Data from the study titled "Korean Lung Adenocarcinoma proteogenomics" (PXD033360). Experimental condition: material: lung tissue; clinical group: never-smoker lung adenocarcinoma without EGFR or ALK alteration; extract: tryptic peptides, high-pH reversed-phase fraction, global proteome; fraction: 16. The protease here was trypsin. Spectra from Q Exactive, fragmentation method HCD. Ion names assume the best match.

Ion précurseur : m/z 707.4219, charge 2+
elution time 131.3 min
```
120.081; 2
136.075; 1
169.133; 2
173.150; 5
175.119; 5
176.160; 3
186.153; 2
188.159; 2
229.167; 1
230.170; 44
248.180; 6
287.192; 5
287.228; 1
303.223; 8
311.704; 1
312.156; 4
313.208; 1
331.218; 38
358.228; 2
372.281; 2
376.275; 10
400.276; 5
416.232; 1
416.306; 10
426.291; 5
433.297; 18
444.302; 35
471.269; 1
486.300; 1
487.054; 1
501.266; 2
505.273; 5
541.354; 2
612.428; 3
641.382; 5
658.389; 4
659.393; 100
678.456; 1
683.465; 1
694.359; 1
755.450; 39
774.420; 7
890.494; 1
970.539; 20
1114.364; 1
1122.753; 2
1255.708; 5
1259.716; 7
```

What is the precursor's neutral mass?
The neutral mass is 1412.829 Da, from (m/z − 1.00728) × 2.

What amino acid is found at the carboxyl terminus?
That is lysine (K).

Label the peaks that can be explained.
376.275 [y1 +K[+229.1629]] | 433.297 [y2 +G] | 659.393 [y4 +PE] | 774.420 [y5 +D] | 970.539 [y7 +PV] | 331.218 [b1 +[+229.1629]-T] | 444.302 [b2 +L] | 541.354 [b3 +P] | 755.450 [b5 +VD] | 641.382 [y4-H2O] | 426.291 [b2-H2O] | 303.223 [a1] | 416.306 [a2] | 312.156 [int. PVD] | 230.170 [tag ion]

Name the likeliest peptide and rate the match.
[+229.1629]-TLPVDPEGK[+229.1629], secure

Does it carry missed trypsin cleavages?
It has none.

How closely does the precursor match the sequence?
+0.8 ppm, based on a calculated m/z of 707.4213.

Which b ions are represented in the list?
b1, b2, b3 and b5.

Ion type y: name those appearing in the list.
y1, y2, y4, y5 and y7.